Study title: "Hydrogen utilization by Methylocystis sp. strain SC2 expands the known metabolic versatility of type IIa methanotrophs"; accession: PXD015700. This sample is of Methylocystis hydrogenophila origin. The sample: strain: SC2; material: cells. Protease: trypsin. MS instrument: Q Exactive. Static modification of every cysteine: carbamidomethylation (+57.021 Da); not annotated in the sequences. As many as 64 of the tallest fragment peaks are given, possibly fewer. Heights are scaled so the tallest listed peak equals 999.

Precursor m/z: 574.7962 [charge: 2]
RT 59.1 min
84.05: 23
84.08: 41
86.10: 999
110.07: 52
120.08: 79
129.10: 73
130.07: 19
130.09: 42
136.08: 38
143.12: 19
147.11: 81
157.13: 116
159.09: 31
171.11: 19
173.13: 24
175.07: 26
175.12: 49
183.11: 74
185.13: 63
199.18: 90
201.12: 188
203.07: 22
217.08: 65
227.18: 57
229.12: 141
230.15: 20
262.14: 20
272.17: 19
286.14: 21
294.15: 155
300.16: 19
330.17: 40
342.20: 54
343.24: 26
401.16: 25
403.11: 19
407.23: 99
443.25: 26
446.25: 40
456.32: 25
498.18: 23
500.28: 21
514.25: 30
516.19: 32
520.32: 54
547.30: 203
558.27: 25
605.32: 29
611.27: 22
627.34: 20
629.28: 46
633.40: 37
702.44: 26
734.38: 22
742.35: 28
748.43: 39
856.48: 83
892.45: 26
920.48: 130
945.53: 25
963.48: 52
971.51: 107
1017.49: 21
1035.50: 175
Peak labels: 147.11 is y1 +K; 294.15 is y2 +M(+15.99); 407.23 is y3 +I; 520.32 is y4 +L; 633.40 is y5 +L; 748.43 is y6 +D; 920.48 is y8 +GD; 1035.50 is y9 +D; 229.12 is b2 +ID; 286.14 is b3 +G; 401.16 is b4 +D; 516.19 is b5 +D; 629.28 is b6 +L; 742.35 is b7 +L; 129.10 is y1-H2O; 130.09 is y1-NH3; 230.15 is y2-CH4SO; 343.24 is y3-CH4SO; 456.32 is y4-CH4SO; 856.48 is y8-CH4SO; 971.51 is y9-CH4SO; 1017.49 is y9-H2O; 498.18 is b5-H2O; 611.27 is b6-H2O; 201.12 is a2; 199.18 is internal LL-CO; 227.18 is internal LL; 342.20 is internal DLL; 403.11 is internal DGDD; 84.08 is immonium K-NH3; 86.10 is immonium L/I
Ranked matches:
1) IDGDDLLIM(+15.99)K (99%)
Error: -1.4 ppm
Matched intensity: 68%
Precursor neutral mass: 1147.578 Da
Order taken from the database: none